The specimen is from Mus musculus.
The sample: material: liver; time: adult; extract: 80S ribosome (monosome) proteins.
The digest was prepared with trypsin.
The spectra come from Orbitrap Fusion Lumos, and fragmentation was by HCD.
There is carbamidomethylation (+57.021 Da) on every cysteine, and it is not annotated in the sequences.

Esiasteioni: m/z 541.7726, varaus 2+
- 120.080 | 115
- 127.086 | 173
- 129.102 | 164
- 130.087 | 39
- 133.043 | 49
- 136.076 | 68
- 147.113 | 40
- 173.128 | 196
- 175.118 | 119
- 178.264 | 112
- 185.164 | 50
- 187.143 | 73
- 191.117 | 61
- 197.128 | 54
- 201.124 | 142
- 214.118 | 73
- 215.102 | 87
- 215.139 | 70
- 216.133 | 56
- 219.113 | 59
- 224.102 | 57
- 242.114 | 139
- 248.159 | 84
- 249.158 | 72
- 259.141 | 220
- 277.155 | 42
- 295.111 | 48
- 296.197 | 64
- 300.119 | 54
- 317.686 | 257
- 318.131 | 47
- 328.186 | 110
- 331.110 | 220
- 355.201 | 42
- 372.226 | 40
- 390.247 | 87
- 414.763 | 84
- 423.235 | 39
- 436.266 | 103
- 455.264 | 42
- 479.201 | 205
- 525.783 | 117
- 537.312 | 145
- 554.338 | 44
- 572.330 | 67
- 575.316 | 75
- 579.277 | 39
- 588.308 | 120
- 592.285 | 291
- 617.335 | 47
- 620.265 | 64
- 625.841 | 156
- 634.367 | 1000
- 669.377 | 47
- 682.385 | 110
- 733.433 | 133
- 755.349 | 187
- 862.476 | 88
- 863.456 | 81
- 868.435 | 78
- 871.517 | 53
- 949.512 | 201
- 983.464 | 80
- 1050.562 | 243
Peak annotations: 133.043 [immonium C(cam)]; 136.076 [immonium Y]; 175.118 [y1]; 215.102 [b2]; 328.186 [b3]; 479.201 [y4]; 592.285 [y5]; 755.349 [y6]; 868.435 [y7]; 983.464 [y8]
Possible peptides: {"VDLYLGCSR": "90%"}
Chemical formula: C46H75N13O15S
Matched intensity: 17%
Bond coverage: 6 of 8
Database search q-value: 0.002
From protein: 3'-5' exoribonuclease HELZ2 (Helz2, E9QAM5)
Residues: 28-36